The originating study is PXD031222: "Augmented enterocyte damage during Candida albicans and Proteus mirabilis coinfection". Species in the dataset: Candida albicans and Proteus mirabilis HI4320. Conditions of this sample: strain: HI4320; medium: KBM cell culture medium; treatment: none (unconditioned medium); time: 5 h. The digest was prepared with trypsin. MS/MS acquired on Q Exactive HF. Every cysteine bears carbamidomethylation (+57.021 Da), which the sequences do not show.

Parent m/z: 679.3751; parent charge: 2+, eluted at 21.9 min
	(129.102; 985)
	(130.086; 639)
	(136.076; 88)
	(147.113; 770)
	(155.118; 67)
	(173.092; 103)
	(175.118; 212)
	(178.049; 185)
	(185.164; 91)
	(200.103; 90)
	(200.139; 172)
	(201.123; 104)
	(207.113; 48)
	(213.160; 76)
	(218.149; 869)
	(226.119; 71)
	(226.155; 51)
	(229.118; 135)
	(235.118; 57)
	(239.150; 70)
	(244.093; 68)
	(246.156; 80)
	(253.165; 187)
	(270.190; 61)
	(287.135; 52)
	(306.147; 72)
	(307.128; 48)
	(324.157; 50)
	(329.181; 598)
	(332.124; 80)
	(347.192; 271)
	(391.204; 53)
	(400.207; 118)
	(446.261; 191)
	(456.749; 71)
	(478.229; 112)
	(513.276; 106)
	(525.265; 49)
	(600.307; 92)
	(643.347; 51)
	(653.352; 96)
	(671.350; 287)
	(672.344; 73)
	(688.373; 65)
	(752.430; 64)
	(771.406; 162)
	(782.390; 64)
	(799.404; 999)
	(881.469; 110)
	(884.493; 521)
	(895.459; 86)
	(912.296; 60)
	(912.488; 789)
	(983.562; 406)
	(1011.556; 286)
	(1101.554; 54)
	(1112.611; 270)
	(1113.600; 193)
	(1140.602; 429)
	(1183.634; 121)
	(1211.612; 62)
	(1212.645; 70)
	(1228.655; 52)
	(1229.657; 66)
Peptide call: LRNESAQLVEAK
Probability correct: 0.99
Other contenders: none in contention
Modifications: none | Elemental formula: C57H100N18O20 | Monoisotopic mass: 1356.7361 Da | Precursor mass error: -0.4 ppm | Backbone bonds with an ion: 9 of 11 | Protein: Biopolymer transport protein ExbB (exbB, B4F2Y7) | Taxon: Proteus mirabilis
Fragment annotation: 799.40 -> b7; 129.10 -> y1-H2O; 218.15 -> y2; 912.49 -> b8; 147.11 -> y1; 130.09 -> y1-NH3; 329.18 -> y3-H2O; 884.49 -> a8; 1140.60 -> b10; 983.56 -> a9; 671.35 -> b6; 1011.56 -> b9; 347.19 -> y3; 1112.61 -> a10; 446.26 -> y4; 253.17 -> b2-NH3; 200.14 -> y2-H2O; 771.41 -> a7; 229.12 -> internal VE; 400.21 -> b7^2; 513.28 -> b4; 201.12 -> y2-NH3; 600.31 -> b5; 185.16 -> internal LV-CO; 200.10 -> internal AQ; 895.46 -> b8-NH3; 213.16 -> internal LV; 456.75 -> b8^2; 244.09 -> internal NE; 270.19 -> b2; 391.20 -> b7-H2O^2; 287.14 -> internal SAQ; 643.35 -> a6